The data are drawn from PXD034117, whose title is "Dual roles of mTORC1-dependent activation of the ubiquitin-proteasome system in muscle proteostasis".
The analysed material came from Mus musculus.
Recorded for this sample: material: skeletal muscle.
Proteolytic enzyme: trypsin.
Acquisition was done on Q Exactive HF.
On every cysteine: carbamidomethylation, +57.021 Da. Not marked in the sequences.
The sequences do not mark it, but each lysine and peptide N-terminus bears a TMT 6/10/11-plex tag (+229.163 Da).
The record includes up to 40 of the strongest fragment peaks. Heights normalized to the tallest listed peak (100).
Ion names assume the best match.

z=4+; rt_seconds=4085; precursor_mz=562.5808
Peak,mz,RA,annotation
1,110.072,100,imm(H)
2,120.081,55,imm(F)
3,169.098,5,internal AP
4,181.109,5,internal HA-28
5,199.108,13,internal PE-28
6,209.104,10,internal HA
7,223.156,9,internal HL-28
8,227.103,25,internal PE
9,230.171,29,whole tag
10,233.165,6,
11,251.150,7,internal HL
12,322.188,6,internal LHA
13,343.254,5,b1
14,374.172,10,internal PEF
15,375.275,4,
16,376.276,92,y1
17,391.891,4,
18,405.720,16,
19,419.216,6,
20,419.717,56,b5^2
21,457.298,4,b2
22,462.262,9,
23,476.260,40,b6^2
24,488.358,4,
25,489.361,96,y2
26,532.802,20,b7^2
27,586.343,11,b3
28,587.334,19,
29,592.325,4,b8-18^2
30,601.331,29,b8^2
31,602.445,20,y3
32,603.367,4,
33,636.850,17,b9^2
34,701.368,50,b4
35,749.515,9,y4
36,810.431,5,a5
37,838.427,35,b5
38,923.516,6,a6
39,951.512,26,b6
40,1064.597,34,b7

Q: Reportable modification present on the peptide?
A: No modification to report.

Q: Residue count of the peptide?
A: The peptide is 15 residues long.

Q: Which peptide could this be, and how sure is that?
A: LNEDHLLHAPEFIIK
Probability correct: 0.99
Competing matches: nothing close